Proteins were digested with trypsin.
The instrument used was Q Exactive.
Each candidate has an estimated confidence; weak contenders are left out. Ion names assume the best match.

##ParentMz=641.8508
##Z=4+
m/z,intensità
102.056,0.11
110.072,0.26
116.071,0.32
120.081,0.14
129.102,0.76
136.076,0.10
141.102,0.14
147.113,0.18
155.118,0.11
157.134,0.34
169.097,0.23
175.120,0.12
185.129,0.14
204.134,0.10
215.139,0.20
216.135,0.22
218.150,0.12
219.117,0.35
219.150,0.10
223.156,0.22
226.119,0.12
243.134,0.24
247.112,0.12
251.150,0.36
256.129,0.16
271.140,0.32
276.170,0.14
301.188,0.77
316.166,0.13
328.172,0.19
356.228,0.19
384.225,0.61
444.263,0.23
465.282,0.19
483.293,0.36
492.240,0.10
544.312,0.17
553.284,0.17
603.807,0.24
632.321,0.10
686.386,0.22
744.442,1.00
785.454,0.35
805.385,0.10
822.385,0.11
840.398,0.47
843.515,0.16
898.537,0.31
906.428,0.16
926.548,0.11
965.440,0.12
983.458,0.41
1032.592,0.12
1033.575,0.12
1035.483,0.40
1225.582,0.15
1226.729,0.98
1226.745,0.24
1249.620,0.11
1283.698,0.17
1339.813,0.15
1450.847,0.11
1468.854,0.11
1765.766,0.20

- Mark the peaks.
  744.442 y7, 1226.729 y12, 301.188 y3, 129.102 y1-H2O, 384.225 int PASK, 840.398 b8, 983.458 b9, 483.293 int PASKV, 444.263 int PAFK, 328.172 b3, 147.113 y1, 553.284 b5, 256.129 int PAS, 843.515 y8, 1339.813 y13, 1225.582 b11, 120.081 imm(F), 316.166 int PAF, 965.440 b9-H2O, 822.385 b8-H2O, 1450.847 y14-H2O, 1468.854 y14, 102.056 imm(E), 204.134 y2

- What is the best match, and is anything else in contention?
  GRNPQTGEE[Methyl]IEIPASKVPAFKPGK
Reliability: 0.90

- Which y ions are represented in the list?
  y1, y2, y3, y7, y8, y12, y13 and y14.

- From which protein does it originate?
  DNA-binding protein HU 1 (hbs, P08821), residues 60 to 83.

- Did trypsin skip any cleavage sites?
  2 missed: after R2 and K16.